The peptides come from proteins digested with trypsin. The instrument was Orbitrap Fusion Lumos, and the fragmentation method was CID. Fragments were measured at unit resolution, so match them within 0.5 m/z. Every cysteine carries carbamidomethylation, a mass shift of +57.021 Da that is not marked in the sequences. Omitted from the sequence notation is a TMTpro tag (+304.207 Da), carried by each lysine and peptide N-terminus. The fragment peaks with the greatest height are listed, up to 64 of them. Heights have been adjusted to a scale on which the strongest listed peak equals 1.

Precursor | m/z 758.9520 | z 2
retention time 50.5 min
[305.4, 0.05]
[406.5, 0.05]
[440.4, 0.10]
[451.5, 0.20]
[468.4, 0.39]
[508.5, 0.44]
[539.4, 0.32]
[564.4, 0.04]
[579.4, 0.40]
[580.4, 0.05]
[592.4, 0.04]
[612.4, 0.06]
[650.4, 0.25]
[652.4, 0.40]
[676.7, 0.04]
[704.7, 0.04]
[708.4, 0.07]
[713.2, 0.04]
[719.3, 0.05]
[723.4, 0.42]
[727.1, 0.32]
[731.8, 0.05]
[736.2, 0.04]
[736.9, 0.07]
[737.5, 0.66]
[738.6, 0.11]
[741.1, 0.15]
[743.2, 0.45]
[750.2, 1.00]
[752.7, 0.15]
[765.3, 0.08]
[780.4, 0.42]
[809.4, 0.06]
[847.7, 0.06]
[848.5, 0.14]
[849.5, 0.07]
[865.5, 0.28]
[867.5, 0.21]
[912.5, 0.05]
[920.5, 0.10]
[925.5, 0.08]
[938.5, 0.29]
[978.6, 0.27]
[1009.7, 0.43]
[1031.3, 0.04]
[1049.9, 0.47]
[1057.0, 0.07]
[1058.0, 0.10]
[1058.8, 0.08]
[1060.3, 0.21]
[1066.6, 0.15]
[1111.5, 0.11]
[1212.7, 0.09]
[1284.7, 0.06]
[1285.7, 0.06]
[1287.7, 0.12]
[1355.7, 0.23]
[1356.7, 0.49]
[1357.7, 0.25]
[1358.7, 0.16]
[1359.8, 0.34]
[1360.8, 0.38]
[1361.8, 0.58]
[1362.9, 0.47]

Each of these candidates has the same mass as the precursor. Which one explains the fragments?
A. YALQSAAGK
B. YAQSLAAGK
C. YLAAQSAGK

Answer: A
Matched b and y ions stand at 16 for A, 12 for B and 11 for C.

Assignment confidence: 0.99
Ion assignments:
m/z 750.2: precursor-H2O(2+)
m/z 737.5: y5
m/z 508.5: y2
m/z 1009.7: b7
m/z 780.4: b4
m/z 652.4: b3
m/z 579.4: y3
m/z 468.4: b1
m/z 539.4: b2
m/z 938.5: b6
m/z 865.5: y6
m/z 978.6: y7
m/z 650.4: y4
m/z 867.5: b5
m/z 451.5: y1
m/z 1066.6: b8
m/z 848.5: y6-NH3
m/z 738.6: y5 M+1
m/z 920.5: b6-H2O
m/z 440.4: a1
m/z 847.7: y6-H2O
m/z 580.4: y3 M+1